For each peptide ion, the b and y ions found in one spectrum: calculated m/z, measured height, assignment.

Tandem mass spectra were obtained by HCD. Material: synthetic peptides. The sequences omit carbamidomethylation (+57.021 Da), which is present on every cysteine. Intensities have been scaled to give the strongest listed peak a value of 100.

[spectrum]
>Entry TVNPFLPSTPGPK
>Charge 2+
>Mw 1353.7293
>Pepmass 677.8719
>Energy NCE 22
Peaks
201.123:16% = b2
315.166:29% = b3
398.240:3% = y4
412.219:1% = b4
520.792:28% = y10++
559.287:4% = b5
577.814:100% = y11++
627.348:1% = y12++
672.372:18% = b6
683.372:67% = y7
796.456:11% = y8
943.525:6% = y9
1040.578:49% = y10
1154.620:11% = y11

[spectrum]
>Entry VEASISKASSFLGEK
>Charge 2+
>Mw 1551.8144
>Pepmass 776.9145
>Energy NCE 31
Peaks
147.113:18% = y1
229.118:56% = b2
276.155:6% = y2
300.155:26% = b3
333.177:32% = y3
387.187:26% = b4
437.237:1% = b9++
446.261:13% = y4
483.766:3% = y9++
500.271:6% = b5
527.282:8% = y10++
583.824:10% = y11++
587.304:2% = b6
593.329:8% = y5
627.340:33% = y12++
662.859:74% = y13++
680.361:10% = y6
715.398:3% = b7
727.380:33% = y14++
767.393:29% = y7
786.436:9% = b8
838.430:55% = y8
873.468:4% = b9
960.500:3% = b10
966.525:31% = y9
1053.557:100% = y10
1107.568:7% = b11
1166.642:21% = y11
1220.652:2% = b12
1253.674:20% = y12
1277.674:2% = b13
1324.711:23% = y13
1406.716:3% = b14
1453.753:3% = y14

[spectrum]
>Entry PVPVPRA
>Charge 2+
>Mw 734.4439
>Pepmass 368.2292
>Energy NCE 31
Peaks
197.128:14% = b2
270.169:5% = y5++
343.209:28% = y3
442.277:5% = y4
539.330:100% = y5
638.398:3% = y6

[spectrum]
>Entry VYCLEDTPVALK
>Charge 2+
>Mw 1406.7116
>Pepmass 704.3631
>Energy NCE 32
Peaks
147.113:24% = y1
260.197:20% = y2
263.139:62% = b2
331.234:44% = y3
423.170:71% = b3
430.302:4% = y4
527.355:83% = y5
536.254:2% = b4
573.297:15% = y10++
628.403:51% = y6
654.829:2% = y11++
665.296:2% = b5
743.430:50% = y7
872.472:100% = y8
881.371:2% = b7
985.556:78% = y9
1145.587:59% = y10
1308.650:4% = y11

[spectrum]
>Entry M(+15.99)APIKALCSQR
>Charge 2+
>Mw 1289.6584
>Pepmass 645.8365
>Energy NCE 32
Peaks
175.119:11% = y1
219.080:18% = b2
303.178:1% = y2
316.133:5% = b3
390.210:5% = y3
429.217:6% = b4
431.732:24% = y7++
488.274:5% = y8++
536.800:100% = y9++
550.240:17% = y4
572.319:10% = y10++
628.349:5% = b6
663.324:26% = y5
734.361:69% = y6
862.456:51% = y7
975.540:13% = y8
1072.593:58% = y9
1116.554:1% = b10
1143.630:3% = y10

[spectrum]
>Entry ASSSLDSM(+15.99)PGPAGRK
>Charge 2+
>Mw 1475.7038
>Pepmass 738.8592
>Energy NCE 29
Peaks
147.113:3% = y1
159.076:5% = b2
333.140:5% = b4
341.703:2% = y7++
360.235:8% = y3
431.272:3% = y4
446.225:5% = b5
458.737:5% = y9++
516.251:5% = y10++
528.325:9% = y5
561.251:14% = b6
572.793:5% = y11++
585.347:6% = y6
616.309:11% = y12++
648.284:3% = b7
659.825:17% = y13++
682.399:100% = y7
703.341:11% = y14++
795.319:5% = b8
829.435:8% = y8
916.467:31% = y9
1031.494:22% = y10
1144.578:5% = y11
1231.610:5% = y12
1318.642:2% = y13